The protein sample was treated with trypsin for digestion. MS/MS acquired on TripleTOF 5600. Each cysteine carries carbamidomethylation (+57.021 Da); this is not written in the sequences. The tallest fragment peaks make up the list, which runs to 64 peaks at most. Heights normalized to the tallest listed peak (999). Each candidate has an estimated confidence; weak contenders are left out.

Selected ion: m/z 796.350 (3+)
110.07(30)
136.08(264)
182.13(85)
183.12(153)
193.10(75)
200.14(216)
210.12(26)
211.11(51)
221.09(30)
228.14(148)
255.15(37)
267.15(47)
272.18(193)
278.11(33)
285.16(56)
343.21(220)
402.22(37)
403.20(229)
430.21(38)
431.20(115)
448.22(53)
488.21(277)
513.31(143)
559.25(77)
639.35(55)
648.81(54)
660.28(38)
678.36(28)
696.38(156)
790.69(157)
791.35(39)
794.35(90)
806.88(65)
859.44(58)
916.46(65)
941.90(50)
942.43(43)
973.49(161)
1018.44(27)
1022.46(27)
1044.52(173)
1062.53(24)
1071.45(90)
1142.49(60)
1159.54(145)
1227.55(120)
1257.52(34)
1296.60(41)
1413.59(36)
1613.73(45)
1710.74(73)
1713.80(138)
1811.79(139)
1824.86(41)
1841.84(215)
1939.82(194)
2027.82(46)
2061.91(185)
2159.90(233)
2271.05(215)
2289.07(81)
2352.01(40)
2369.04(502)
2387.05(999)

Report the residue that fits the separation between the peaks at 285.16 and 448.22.
Observed 163.06, residue mass 163.06, matched to tyrosine (Y).

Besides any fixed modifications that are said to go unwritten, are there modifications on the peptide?
Reportable modification: yes; phosphorylation on S20.

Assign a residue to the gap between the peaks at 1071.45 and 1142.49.
Gap 71.04: alanine (A), residue mass 71.04.

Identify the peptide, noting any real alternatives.
  QVGYGATGTGTHDAGGYGGS(ph)GIAPR, near certain, 99%

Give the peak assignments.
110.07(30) imm(H)
136.08(264) imm(Y)
182.13(85) unassigned
183.12(153) unassigned
193.10(75) unassigned
200.14(216) a2
210.12(26) b2-H2O
211.11(51) unassigned
221.09(30) unassigned
228.14(148) b2
255.15(37) y2-NH3
267.15(47) b3-H2O
272.18(193) y2
278.11(33) internal GYG
285.16(56) b3
343.21(220) y3
402.22(37) unassigned
403.20(229) unassigned
430.21(38) b4-H2O
431.20(115) b4-NH3
448.22(53) b4
488.21(277) b5-NH3
513.31(143) y5
559.25(77) b6-NH3
639.35(55) y7-H3PO4
648.81(54) y14-H3PO4^2
660.28(38) unassigned
678.36(28) unassigned
696.38(156) y8-H3PO4
790.69(157) precursor-NH3^3
791.35(39) unassigned
794.35(90) y8
806.88(65) y18-H3PO4^2
859.44(58) y9-H3PO4
916.46(65) y10-H3PO4
941.90(50) y20^2
942.43(43) unassigned
973.49(161) y11-H3PO4
1018.44(27) unassigned
1022.46(27) unassigned
1044.52(173) y12-H3PO4
1062.53(24) unassigned
1071.45(90) y11
1142.49(60) y12
1159.54(145) y13-H3PO4
1227.55(120) b13-H2O
1257.52(34) y13
1296.60(41) y14-H3PO4
1413.59(36) b16-NH3
1613.73(45) unassigned
1710.74(73) y18
1713.80(138) y19-H3PO4
1811.79(139) y19
1824.86(41) unassigned
1841.84(215) y21-H3PO4
1939.82(194) y21
2027.82(46) b22-NH3
2061.91(185) y23-H3PO4
2159.90(233) y23
2271.05(215) unassigned
2289.07(81) unassigned
2352.01(40) unassigned
2369.04(502) unassigned
2387.05(999) unassigned

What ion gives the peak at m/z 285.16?
m/z 285.16, ion b3, the first 3 residues (QVG), charge 1+.